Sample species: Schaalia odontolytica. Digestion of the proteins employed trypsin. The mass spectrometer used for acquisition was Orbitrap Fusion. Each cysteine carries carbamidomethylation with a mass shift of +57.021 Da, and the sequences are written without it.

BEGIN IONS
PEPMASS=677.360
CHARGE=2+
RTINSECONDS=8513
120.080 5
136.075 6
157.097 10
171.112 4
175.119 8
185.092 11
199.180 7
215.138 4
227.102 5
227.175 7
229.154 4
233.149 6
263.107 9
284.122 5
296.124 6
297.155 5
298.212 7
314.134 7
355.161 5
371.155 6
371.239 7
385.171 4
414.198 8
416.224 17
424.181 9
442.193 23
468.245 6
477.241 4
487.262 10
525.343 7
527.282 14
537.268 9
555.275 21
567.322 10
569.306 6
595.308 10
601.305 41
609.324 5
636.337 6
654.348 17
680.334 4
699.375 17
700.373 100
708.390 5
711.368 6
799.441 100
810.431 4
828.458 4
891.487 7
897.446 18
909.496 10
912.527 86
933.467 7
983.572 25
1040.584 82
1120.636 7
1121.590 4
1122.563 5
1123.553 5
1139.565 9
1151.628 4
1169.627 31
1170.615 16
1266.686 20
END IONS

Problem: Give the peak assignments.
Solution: 175.119 is y1 | 416.224 is y4 | 487.262 is y5 | 601.305 is y6 | 700.373 is y7 | 799.441 is y8 | 912.527 is y9 | 983.572 is y10 | 1040.584 is y11 | 1169.627 is y12 | 1266.686 is y13 | 185.092 is b2 | 314.134 is b3 | 371.155 is b4 | 442.193 is b5 | 555.275 is b6 | 654.348 is b7 | 296.124 is b3-H2O | 424.181 is b5-H2O | 537.268 is b6-H2O | 636.337 is b7-H2O | 157.097 is a2 | 414.198 is a5 | 527.282 is a6 | 227.102 is int(PE) | 284.122 is int(PEG) | 355.161 is int(PEGA) | 468.245 is int(PEGAL)

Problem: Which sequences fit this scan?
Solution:
#1 SPEGALVVNAPGSR 99%

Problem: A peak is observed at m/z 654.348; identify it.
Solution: At m/z 654.348 the ion is b7, which denotes the first 7 residues (SPEGALV), charge 1+.

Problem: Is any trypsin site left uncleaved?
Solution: No site was missed.

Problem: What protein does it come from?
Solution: MogA/MoaB family molybdenum cofactor biosynthesis protein (FOC40_00200, A0A857A8Q3), residues 121 to 134; number of other genes with the same peptide: 1.

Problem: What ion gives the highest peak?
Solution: You are looking at y8 at m/z 799.441, which corresponds to the last 8 residues (VVNAPGSR), charge 1+.